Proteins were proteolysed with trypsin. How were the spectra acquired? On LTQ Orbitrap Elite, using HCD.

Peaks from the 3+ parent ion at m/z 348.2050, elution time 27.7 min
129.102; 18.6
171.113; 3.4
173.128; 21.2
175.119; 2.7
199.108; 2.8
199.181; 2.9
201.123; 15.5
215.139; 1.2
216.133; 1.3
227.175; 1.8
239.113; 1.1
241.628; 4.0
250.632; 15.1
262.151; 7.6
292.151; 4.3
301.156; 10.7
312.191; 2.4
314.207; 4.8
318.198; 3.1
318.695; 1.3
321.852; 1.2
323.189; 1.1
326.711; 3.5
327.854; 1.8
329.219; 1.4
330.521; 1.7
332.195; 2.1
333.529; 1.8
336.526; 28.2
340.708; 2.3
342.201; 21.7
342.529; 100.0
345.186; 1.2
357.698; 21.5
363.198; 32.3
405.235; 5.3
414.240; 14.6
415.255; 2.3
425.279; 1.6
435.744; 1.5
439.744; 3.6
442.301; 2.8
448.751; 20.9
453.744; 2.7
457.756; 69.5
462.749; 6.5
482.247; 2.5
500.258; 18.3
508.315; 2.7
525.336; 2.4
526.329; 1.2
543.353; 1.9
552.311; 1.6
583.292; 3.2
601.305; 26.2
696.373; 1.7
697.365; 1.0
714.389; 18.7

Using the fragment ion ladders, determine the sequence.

Neutral mass 1041.593 Da (precursor m/z 348.2050, 3+).

y series, reading in from the C-terminus, initial value water plus a proton (19.018):
y1 175.119: +156.101 = R
y2 262.151: +87.032 = S
y3 363.198: +101.047 = T
y4 500.258: +137.060 = H
y5 601.305: +101.047 = T
y6 714.389: +113.084 = L/I
Whole peptide (MH+) minus the last y ion: 328.21 = a gap of unknown composition

From a start of one proton (1.007), the b ions read from the N-terminal end:
b2 216.133: +215.126 = a gap, perhaps K + S
b3 329.219: +113.086 = L/I
b4 442.301: +113.082 = L/I
b5 543.353: +101.052 = T

The steps fix <gap 215.126>LLTHTSR, where a mass stands for residues that they leave open. L stands for leucine or isoleucine, which have the same mass.

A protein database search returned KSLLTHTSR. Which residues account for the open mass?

215.126: KS, 215.127 by calculation
Whole peptide: calculated 1041.593 Da, measured 1041.593.

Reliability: very high, 99%
Annotated peaks:
173.128	int(SL-CO)
175.119	y1
199.108	b2-NH3
199.181	int(LL-CO)
201.123	int(SL)
215.139	int(LT)
216.133	b2
227.175	int(LL)
239.113	int(TH)
241.628	y4-H2O++
250.632	y4++
262.151	y2
292.151	y5-H2O++
301.156	y5++
312.191	b3-NH3
314.207	int(SLL)
329.219	b3
332.195	b6-NH3++
340.708	b6++
342.201	precursor-H2O+++
342.529	precursor-NH3+++
345.186	y3-H2O
357.698	y6++
363.198	y3
405.235	y7-H2O++
414.240	y7++
415.255	int(SLLT)
425.279	b4-NH3
442.301	b4
448.751	y8-H2O++
457.756	y8++
482.247	y4-H2O
500.258	y4
525.336	b5-H2O
526.329	b5-NH3
543.353	b5
583.292	y5-H2O
601.305	y5
696.373	y6-H2O
697.365	y6-NH3
714.389	y6